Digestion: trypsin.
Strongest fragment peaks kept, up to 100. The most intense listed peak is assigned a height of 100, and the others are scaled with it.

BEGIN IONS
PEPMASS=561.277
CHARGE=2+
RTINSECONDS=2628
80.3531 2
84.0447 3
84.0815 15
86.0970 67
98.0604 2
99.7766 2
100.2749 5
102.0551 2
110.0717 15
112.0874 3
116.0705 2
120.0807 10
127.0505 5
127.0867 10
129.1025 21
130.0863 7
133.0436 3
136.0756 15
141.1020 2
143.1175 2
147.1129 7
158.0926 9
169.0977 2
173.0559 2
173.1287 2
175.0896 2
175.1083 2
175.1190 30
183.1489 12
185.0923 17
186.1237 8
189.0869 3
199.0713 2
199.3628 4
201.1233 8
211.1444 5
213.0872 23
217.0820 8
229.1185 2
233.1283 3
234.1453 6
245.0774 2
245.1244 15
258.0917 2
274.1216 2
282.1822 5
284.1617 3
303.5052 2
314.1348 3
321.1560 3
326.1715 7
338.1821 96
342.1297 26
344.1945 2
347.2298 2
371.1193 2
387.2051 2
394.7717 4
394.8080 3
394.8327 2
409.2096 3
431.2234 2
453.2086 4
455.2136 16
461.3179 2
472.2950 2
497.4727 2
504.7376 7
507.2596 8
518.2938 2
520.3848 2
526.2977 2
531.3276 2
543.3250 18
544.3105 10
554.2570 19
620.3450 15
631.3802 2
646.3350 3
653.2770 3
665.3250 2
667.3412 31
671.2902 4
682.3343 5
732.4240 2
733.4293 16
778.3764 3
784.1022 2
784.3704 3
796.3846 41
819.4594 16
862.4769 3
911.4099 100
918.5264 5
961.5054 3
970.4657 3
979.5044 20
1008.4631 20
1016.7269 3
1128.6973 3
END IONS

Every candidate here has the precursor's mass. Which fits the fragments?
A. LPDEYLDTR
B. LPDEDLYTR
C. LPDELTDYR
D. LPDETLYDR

Option C. Number of matched b and y ions: 9 for A, 9 for B, 13 for C and 10 for D.

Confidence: 99%
Peak assignments:
911.4099: y_7
338.1821: y_2
86.0970: imm L/I
796.3846: y_6
667.3412: y_5
175.1190: y_1
342.1297: PDE internal
213.0872: PD internal
1008.4631: y_8
554.2570: y_4
185.0923: PD-CO internal
455.2136: b_4
136.0756: imm Y
183.1489: a_2
158.0926: y_1-NH3
217.0820: TD internal
326.1715: b_3
504.7376: y_8^2+
211.1444: b_2
671.2902: PDELTD internal
453.2086: y_3
189.0869: TD-CO internal
778.3764: y_6-H2O
321.1560: y_2-NH3
84.0447: imm E-H2O
112.0874: imm R-NH3
784.3704: b_7
245.0774: DE internal
102.0551: imm E
199.0713: TD-H2O internal